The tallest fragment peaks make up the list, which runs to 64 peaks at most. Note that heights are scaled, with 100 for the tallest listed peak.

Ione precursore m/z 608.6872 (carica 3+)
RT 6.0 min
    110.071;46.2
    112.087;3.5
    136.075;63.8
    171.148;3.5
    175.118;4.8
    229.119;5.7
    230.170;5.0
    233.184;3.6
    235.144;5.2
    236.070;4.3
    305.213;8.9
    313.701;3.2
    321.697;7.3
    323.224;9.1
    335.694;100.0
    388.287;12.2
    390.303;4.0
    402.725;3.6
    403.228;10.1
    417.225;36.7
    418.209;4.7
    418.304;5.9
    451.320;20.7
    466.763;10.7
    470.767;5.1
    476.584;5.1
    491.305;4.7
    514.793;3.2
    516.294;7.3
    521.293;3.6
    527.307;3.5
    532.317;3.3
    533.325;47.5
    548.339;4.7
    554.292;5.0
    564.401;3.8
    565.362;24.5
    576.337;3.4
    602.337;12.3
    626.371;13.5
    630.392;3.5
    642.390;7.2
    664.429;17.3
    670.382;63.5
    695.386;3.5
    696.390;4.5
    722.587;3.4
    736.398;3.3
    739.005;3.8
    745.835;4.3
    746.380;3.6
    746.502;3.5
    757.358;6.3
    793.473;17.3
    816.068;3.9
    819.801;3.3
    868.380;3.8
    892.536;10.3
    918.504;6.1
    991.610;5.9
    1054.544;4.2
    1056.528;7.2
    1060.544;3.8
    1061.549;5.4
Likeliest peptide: [+304.2071]-IDHYVVEVNK[+304.2071]
Assignment confidence: 0.99
Close rivals: none in contention
Theoretical neutral mass: 1823.0438 Da
Backbone bonds with an ion: 9 of 9
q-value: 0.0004
Protein's organism: Homo sapiens
Peaks accounted for:
335.694: b3++
136.075: Imm-Y
670.382: b3+
533.325: b2+
110.071: Imm-H
417.225: b4++
565.362: y2+
451.320: y1+
793.473: y4+
664.429: y3+
466.763: b5++
892.536: y5+
305.213: cleaved tag
516.294: b6++
642.390: a3+
418.304: b1+
991.610: y6+
229.119: internal VE
548.339: y2-NH3+
390.303: a1+

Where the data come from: The sample material stems from Homo sapiens. Sample details: run type: fraction series; material: spinal cord tissue; extract: high-pH reversed-phase peptide fraction; fraction: 86. Proteolysis: trypsin. Precursors were fragmented using HCD; instrument: Orbitrap Astral.